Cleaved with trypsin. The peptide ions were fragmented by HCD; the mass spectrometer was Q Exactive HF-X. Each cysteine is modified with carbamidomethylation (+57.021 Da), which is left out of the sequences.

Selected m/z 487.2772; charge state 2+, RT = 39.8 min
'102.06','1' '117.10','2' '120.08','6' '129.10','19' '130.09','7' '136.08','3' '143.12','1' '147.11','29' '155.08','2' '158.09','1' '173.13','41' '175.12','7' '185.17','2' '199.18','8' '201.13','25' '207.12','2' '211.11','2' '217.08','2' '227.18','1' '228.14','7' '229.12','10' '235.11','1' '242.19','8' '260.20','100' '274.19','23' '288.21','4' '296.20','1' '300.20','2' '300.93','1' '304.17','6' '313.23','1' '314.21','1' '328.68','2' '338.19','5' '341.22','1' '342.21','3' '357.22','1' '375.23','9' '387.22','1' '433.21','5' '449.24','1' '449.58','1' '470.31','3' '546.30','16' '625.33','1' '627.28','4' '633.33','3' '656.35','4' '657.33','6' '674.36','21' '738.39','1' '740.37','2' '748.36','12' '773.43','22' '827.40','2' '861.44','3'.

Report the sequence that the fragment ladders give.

The precursor m/z of 487.2772 at charge 2+ translates to a neutral mass of 972.540 Da.

y-ion series, C-terminus onward, starting at 19.018 (water plus a proton):
y1 175.12: +156.10 = R
y2 304.17: +129.05 = E
y3 433.21: +129.04 = E
y4 546.30: +113.09 = L/I
y5 674.36: +128.06 = Q
y6 773.43: +99.07 = V
End of the y ladder to MH+: 200.12 = a gap that fits L/I + S, or T + V (order open)

Stepping through the b ions from the N-terminus, beginning from a proton (1.007):
b2 201.13: +200.12 = a gap that fits L/I + S, or T + V (order open)
b3 300.20: +99.07 = V

What the steps support is [200.12 Da]VQLEER; they leave the rest open. Mass does not tell L from I, so L stands for either.

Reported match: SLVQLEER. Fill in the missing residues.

200.12 Da is SL, whose residues add up to 200.116.
The whole peptide comes to 972.524 Da, against 972.540 measured.

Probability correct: 99%
Matched peaks: 173.13 [a2], 201.13 [b2], 773.43 [y6], 674.36 [y5], 546.30 [y4], 175.12 [y1], 657.33 [y5-NH3], 304.17 [y2], 433.21 [y3], 656.35 [y5-H2O], 328.68 [y5-H2O^2], 300.20 [b3], 158.09 [y1-NH3], 387.22 [y6^2], 341.22 [int(LVQ)], 102.06 [imm. E]